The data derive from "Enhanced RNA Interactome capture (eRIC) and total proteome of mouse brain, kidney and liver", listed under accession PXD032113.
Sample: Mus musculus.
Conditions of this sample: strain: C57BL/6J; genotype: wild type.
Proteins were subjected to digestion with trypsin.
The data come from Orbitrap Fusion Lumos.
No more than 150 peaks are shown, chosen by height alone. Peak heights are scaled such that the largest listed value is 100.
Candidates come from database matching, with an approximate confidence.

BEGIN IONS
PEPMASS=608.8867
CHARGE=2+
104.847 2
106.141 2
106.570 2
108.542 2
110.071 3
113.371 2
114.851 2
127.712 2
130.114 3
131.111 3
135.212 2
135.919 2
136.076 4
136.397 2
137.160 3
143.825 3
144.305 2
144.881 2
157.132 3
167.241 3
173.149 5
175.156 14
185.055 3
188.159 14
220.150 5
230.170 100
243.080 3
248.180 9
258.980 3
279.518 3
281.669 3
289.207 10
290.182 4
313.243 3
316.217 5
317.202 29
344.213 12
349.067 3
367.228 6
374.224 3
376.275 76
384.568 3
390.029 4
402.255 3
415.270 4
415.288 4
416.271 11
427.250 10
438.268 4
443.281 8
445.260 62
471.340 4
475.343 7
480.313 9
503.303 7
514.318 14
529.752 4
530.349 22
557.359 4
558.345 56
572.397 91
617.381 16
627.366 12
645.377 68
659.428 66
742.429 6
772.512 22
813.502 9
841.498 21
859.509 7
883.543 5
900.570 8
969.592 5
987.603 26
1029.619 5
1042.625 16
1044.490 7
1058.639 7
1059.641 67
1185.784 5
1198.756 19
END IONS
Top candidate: [TMT6plex]-SQLSPVK[TMT6plex]
Confidence in the match: very strong, 99%
Share of listed intensity explained: 64% | Bond coverage: 6 of 6 | Protein match: Translation initiation factor IF-2, mitochondrial (Mtif2, Q91YJ5) | Residues: 80-86 | Precursor neutral mass: 1215.759 Da
Assigned peaks: 230.170 (tag ion) | 289.207 (a1) | 317.202 (b1) | 376.275 (y1) | 427.250 (b2-H2O) | 445.260 (b2) | 475.343 (y2) | 530.349 (a3) | 558.345 (b3) | 572.397 (y3) | 617.381 (a4) | 627.366 (b4-H2O) | 645.377 (b4) | 659.428 (y4) | 742.429 (b5) | 772.512 (y5) | 813.502 (a6) | 841.498 (b6) | 883.543 (y6-NH3) | 900.570 (y6)